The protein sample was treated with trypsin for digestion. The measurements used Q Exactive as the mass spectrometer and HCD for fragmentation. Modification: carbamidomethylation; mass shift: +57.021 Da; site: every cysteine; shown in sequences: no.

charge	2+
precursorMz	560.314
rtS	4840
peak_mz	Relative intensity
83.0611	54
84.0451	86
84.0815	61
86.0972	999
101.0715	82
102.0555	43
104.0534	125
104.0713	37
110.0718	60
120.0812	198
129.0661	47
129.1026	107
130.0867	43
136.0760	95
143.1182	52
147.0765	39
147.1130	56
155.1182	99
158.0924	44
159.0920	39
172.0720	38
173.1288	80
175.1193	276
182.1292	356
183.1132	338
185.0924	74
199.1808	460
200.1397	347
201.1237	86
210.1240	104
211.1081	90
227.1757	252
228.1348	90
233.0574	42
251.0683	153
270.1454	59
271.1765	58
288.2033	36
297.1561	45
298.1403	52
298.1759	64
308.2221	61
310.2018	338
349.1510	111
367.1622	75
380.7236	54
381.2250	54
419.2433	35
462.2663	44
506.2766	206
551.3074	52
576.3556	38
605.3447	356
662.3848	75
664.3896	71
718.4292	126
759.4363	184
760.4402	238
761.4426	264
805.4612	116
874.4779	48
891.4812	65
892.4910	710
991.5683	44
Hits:
* QVSSIVSMLR, 99%
Intensity explained: 52%
Fragment annotation: 175.1193 (y1); 288.2033 (y2); 419.2433 (y3); 506.2766 (y4); 605.3447 (y5); 718.4292 (y6); 805.4612 (y7); 892.4910 (y8); 991.5683 (y9); 228.1348 (b2); 158.0924 (y1-NH3); 271.1765 (y2-NH3); 874.4779 (y8-H2O); 210.1240 (b2-H2O); 211.1081 (b2-NH3); 297.1561 (b3-H2O); 298.1403 (b3-NH3); 101.0715 (a1); 200.1397 (a2); 551.3074 (parent-H2O(2+)); 173.1288 (int(SI-CO)); 183.1132 (int(SI-H2O)); 201.1237 (int(SI)); 84.0451 (immonium Q-NH3); 86.0972 (immonium L/I); 104.0534 (immonium M)